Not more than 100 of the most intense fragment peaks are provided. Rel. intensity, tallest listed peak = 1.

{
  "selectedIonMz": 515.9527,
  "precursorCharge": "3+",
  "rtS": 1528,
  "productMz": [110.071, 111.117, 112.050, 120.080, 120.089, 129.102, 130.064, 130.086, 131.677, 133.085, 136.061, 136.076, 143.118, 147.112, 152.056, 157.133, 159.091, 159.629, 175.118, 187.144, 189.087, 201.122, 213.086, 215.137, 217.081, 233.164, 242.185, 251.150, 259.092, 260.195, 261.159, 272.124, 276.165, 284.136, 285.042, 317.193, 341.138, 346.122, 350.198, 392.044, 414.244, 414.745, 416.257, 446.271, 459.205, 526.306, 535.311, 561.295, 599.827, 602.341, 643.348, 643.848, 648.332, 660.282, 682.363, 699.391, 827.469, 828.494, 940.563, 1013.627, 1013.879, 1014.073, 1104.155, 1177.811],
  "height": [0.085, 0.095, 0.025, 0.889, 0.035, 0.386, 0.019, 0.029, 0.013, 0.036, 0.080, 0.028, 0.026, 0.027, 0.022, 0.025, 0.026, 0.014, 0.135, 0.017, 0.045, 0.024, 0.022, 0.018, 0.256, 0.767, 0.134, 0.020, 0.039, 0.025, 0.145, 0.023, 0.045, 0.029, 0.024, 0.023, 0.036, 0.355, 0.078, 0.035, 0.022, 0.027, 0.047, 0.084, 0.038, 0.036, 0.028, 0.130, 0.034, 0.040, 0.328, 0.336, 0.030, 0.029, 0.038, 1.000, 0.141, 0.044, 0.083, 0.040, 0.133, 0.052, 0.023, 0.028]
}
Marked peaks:
y1+ +R: 175.118
y3+ +AA: 317.193
y4+ +V: 416.257
y5+ +W: 602.341
y6+ +P: 699.391
y6++: 350.198
y7+ +K: 827.469
y7++: 414.244
y8+ +L: 940.563
y9++ +E: 535.311
y10++ +E: 599.827
y11++ +S: 643.348
b2+ +FL: 261.159
y6-NH3+: 682.363
y9-H2O++: 526.306
a2+: 233.164
int. SE-CO: 189.087
int. LS: 201.122
int. SE: 217.081
int. LK: 242.185
int. EE: 259.092
int. PW: 284.136
int. SEE: 346.122
int. LSEE: 459.205
imm F: 120.080
imm W: 159.091
y11++ M+1: 643.848
ID: FLSEELKPWVAAR
Reliability: firm, 99%
Next best: none found
Mods: none; Theoretical neutral mass: 1544.8351 Da; Matched intensity: 74%; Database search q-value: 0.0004; Taxon: Caulobacter vibrioides; Precursor neutral mass: 1544.836 Da

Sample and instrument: The specimen is from Caulobacter vibrioides NA1000. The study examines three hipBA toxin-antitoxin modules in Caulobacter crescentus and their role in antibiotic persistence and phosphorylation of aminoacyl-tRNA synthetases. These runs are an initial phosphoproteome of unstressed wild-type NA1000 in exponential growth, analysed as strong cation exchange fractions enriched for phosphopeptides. The sample: strain: NA1000; material: cells; genotype: wild type; time: exponential phase; medium: PYE; extract: SCX fraction, IMAC phosphopeptide enrichment. Protease: trypsin. Which instrument and fragmentation? Q Exactive and HCD.